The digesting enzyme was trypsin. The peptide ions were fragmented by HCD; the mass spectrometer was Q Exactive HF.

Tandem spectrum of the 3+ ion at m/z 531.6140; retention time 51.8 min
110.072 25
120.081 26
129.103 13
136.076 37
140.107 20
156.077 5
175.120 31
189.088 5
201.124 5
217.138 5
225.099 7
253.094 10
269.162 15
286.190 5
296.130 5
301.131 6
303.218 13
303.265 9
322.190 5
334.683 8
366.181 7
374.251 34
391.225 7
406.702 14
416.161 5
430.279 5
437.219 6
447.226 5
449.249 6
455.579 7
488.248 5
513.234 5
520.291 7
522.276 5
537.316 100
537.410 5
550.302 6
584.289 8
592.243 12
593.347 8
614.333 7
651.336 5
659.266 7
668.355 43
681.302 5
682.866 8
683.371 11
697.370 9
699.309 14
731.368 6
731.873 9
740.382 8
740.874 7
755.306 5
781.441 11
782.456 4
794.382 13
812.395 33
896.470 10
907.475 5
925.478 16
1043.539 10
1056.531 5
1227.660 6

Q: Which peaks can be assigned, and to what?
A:
ion	m/z
y1	175.120
y2	303.218
y3	374.251
y4	537.316
y4^2+	269.162
y5	668.355
y5^2+	334.683
y6	781.441
y6^2+	391.225
y7	896.470
y8	1043.539
y8^2+	522.276
y9	1227.660
y9^2+	614.333
y10^2+	682.866
y10^3+	455.579
y11^2+	740.382
b3	366.181
b4	550.302
b5	697.370
b6	812.395
b6^2+	406.702
b7	925.478
b8	1056.531
y2-NH3	286.190
y4-NH3	520.291
y5-NH3	651.336
y11-H2O^2+	731.368
y11-NH3^2+	731.873
b6-H2O	794.382
b7-H2O	907.475
a2	201.124
internal-DH-CO	225.099
internal-DH	253.094
internal-HK(prop)	322.190
internal-DHK(prop)	437.219
internal-K(prop)FD	447.226
internal-DHK(prop)F	584.289
Imm-H	110.072
Imm-F	120.081
Imm-Y	136.076
y10^2+ isotope	683.371

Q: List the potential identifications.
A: LDHK(prop)FDLMYAKR
Conf.: very likely